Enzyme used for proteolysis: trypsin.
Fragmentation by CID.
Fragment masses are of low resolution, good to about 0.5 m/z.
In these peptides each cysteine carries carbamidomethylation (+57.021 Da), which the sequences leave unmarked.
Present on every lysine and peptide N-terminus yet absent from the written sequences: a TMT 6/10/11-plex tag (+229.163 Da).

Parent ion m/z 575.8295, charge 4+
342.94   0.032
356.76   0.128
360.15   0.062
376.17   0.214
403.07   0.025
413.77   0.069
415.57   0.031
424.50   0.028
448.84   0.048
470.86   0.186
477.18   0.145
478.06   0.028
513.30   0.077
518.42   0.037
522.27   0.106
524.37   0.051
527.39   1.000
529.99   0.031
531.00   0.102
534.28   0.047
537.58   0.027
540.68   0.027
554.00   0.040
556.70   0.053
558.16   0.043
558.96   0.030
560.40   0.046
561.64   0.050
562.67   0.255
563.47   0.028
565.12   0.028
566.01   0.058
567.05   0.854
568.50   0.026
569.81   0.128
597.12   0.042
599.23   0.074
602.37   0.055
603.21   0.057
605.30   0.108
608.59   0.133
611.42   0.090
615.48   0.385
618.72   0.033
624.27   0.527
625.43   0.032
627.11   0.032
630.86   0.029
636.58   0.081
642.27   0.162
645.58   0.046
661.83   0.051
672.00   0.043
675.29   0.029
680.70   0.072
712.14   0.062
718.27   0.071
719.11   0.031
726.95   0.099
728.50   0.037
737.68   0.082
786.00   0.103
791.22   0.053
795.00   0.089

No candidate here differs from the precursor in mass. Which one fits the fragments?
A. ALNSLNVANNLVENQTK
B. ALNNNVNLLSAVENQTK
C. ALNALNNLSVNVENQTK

C, which is ALNALNNLSVNVENQTK. Matched b and y ion counts: 10 for A, 7 for B and 13 for C.

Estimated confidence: very strong
Labelled peaks: y1 (376.17) | b7^2 (470.86) | y2 (477.18) | y2+i (478.06) | b8^2 (527.39) | b4 (599.23) | y3 (605.30) | b10-H2O^2 (611.42) | y9-H2O^2 (615.48) | y9^2 (624.27) | b12^2 (726.95) | y11^2 (737.68) | y12-H2O^2 (786.00) | y12^2 (795.00)